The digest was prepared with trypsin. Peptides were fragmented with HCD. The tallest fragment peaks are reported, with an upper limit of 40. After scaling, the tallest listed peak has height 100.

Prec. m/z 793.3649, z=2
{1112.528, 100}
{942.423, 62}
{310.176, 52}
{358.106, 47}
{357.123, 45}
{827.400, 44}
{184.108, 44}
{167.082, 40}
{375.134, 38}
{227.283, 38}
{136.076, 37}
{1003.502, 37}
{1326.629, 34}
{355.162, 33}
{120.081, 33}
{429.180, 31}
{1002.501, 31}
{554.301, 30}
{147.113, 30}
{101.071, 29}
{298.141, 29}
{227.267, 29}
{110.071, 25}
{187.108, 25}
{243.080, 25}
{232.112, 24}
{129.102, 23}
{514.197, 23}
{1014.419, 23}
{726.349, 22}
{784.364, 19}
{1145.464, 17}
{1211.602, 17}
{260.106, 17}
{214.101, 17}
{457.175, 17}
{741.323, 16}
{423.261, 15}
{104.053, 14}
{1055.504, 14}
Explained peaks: y1 +K 147.113; y2 +Y 310.176; y3 +L 423.261; y4 +M 554.301; y6 +GD 726.349; y7 +T 827.400; y8 +D 942.423; y9 +L 1055.504; y10 +G 1112.528; y11 +V 1211.602; y12 +D 1326.629; b2 +QM 260.106; b3 +D 375.134; y1-H2O 129.102; b2-NH3 243.080; b3-H2O 357.123; b3-NH3 358.106; b4-NH3 457.175; b5-NH3 514.197; b7-H2O 741.323; b10-H2O 1014.419; b11-H2O 1145.464; a1 101.071; a2 232.112; parent-H2O 2+ 784.364; M immonium 104.053; Y immonium 136.076
Interpretation: QMDVGLDTGDMLYK
Posterior probability: 0.99
Modifications: none
Molecular formula: C67H108N16O24S2
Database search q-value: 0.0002
Termini: one end was not made by the enzyme
Residues the ladder does not order: Q1-M2, G9-D10